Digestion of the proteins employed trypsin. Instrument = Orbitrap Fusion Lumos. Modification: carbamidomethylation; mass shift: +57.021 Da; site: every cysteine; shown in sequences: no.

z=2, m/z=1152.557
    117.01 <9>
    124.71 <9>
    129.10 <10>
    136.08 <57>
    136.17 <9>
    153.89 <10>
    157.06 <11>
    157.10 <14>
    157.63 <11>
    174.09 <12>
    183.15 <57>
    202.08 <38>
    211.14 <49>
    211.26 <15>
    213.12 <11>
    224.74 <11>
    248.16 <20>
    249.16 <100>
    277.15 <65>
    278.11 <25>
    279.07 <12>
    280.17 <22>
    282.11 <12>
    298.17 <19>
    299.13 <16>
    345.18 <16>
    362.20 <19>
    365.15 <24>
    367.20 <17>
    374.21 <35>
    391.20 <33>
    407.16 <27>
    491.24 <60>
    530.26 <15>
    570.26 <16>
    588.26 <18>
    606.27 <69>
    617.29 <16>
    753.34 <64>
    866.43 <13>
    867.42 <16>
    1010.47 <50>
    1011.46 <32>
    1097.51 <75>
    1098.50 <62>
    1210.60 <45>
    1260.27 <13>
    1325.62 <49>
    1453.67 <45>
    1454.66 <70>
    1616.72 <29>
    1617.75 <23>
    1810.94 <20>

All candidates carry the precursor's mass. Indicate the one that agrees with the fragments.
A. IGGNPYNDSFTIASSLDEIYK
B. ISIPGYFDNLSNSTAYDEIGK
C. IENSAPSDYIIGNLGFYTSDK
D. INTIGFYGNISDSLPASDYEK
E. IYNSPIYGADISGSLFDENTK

IYNSPIYGADISGSLFDENTK, candidate E. b and y ions that find a matching peak: 0 for A, 1 for B, 0 for C, 2 for D and 14 for E.

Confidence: confident, 99%
Identified fragments: 129.10 [y1-H2O]; 136.08 [imm. Y]; 174.09 [internal-NS-CO]; 183.15 [internal-PI-CO]; 202.08 [internal-NS]; 211.14 [internal-PI]; 248.16 [y2]; 249.16 [a2]; 277.15 [b2]; 278.11 [internal-YN]; 280.17 [internal-SPI-H2O]; 298.17 [internal-SPI]; 299.13 [internal-NSP]; 345.18 [y3-NH3]; 362.20 [y3]; 365.15 [internal-YNS]; 374.21 [internal-PIY]; 391.20 [b3]; 407.16 [internal-YGAD]; 491.24 [y4]; 588.26 [y5-H2O]; 606.27 [y5]; 617.29 [internal-PIYGAD]; 753.34 [y6]; 866.43 [y7]; 1010.47 [y9]; 1097.51 [y10]; 1210.60 [y11]; 1325.62 [y12]; 1453.67 [y14]; 1616.72 [y15]